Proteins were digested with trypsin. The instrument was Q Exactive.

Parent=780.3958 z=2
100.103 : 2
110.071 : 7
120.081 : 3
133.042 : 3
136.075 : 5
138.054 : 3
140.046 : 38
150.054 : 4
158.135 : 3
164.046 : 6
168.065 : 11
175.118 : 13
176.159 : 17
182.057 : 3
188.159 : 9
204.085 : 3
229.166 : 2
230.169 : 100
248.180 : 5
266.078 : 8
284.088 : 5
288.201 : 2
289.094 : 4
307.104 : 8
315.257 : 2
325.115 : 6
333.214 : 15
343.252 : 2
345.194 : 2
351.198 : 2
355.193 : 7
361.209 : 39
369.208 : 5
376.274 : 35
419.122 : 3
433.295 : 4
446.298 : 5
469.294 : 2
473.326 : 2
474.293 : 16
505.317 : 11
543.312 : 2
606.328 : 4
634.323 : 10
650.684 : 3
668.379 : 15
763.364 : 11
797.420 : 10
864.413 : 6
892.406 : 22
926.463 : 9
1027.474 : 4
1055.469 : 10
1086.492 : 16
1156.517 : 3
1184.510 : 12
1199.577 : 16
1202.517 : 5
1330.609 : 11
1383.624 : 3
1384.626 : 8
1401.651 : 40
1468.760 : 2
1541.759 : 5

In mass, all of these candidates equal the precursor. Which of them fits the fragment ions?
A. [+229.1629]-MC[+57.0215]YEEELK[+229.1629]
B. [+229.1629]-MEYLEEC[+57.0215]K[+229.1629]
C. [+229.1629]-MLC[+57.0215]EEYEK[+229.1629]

C. Series b and y, matched ions: 4 for A, 4 for B and 14 for C.

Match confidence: very strong
Fragment ions: immonium C(cam) at 133.042, immonium Y at 136.075, tag ion at 230.169, a1 at 333.214, b1 at 361.209, y1 at 376.274, internal C[+57.0215]EE at 419.122, a2 at 446.298, b2 at 474.293, y2 at 505.317, a3 at 606.328, b3 at 634.323, y3 at 668.379, b4 at 763.364, y4 at 797.420, a5 at 864.413, b5 at 892.406, y5 at 926.463, a6 at 1027.474, b6 at 1055.469, y6 at 1086.492, a7 at 1156.517, b7 at 1184.510, y7 at 1199.577